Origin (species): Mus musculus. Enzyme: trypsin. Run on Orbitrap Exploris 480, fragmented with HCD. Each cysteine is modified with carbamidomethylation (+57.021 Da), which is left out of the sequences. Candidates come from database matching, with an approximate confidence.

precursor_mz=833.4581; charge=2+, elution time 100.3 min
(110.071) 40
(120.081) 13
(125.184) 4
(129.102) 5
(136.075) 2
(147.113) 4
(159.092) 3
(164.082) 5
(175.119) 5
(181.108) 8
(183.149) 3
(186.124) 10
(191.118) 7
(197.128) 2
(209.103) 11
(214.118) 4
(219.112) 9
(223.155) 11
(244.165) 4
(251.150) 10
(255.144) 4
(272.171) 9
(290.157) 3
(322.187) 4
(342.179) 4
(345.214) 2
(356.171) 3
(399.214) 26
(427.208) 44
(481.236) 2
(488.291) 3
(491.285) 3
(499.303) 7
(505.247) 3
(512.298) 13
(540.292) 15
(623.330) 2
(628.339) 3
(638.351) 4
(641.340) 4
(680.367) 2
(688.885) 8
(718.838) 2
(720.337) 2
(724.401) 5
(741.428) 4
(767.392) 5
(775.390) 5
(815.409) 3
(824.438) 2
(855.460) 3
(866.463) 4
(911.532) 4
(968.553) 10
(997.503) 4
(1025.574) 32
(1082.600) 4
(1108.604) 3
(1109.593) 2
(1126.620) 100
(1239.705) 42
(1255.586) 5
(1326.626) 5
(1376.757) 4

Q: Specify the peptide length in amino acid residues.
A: Residue count: 16.

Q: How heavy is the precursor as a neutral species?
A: 1664.902 Da, the result of (m/z minus 1.00728) times 2.

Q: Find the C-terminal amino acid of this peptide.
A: Residue: arginine (R).

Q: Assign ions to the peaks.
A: 110.071: imm. H; 120.081: imm. F; 175.119: y(1); 181.108: internal-AH-CO; 191.118: a(2); 209.103: internal-AH; 219.112: b(2); 223.155: internal-HI-CO; 251.150: internal-HI; 255.144: y(2)-NH3; 272.171: y(2); 322.187: internal-AHI; 356.171: internal-FAH; 399.214: a(4); 427.208: b(4); 499.303: y(4); 512.298: a(5); 540.292: b(5); 623.330: b(6)-H2O; 628.339: y(5); 641.340: b(6); 680.367: y(13)-NH3++; 688.885: y(13)++; 724.401: y(14)++; 741.428: y(6); 911.532: y(8); 968.553: y(9); 1025.574: y(10); 1108.604: y(11)-H2O; 1109.593: y(11)-NH3; 1126.620: y(11); 1239.705: y(12); 1376.757: y(13)

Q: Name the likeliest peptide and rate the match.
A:
- AFAHITGGGLLENIPR (0.99)
Probable second peptide in the scan: NVQAEEMVEFSSGLK, charge 2, m/z 834.40; its peaks: 147.113: y(1); 214.118: b(2); 342.179: b(3); 491.285: y(5); 638.351: y(6); 767.392: y(7); 866.463: y(8); 997.503: y(9); 1255.586: y(11); 1326.626: y(12)